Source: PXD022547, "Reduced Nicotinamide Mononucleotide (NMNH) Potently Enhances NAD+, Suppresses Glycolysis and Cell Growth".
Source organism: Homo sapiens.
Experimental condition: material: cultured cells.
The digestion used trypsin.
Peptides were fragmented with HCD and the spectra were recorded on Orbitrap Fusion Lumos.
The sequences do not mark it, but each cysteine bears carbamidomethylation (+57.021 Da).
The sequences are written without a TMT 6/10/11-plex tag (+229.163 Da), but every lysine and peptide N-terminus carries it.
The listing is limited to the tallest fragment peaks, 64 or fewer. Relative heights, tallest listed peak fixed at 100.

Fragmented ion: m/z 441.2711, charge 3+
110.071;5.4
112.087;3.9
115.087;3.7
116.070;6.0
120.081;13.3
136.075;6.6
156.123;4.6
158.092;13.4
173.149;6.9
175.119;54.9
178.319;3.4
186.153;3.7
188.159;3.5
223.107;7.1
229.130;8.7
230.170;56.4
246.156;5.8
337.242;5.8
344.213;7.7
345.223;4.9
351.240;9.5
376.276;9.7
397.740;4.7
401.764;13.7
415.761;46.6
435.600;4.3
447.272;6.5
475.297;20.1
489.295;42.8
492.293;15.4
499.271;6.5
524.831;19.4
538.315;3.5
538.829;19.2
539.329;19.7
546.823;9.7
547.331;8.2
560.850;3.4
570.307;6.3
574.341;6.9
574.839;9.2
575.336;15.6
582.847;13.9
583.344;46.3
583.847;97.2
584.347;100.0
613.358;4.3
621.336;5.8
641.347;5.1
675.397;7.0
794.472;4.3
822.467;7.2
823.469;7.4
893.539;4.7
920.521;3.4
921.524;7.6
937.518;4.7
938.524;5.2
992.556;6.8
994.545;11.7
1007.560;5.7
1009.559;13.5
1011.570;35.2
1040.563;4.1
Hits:
1. NKEFVAR [confident, 99%]
PTMs: only the fixed ones
Formula: C54[13C]8H102N14[15N]2O15
Matched intensity: 36%
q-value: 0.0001
Source protein: DNA-dependent protein kinase catalytic subunit (PRKDC, P78527)
Precursor neutral mass: 1320.791 Da
Stretches of unproven order: none
Identified fragments:
112.087 immonium R-NH3
120.081 immonium F
158.092 y1-NH3
175.119 y1
229.130 y2-NH3
230.170 tag ion
246.156 y2
344.213 b1
345.223 y3
351.240 b2++
415.761 b3++
435.600 p-NH3+++
489.295 b4++
492.293 y4
538.829 b5++
539.329 b5++ isotope
621.336 y5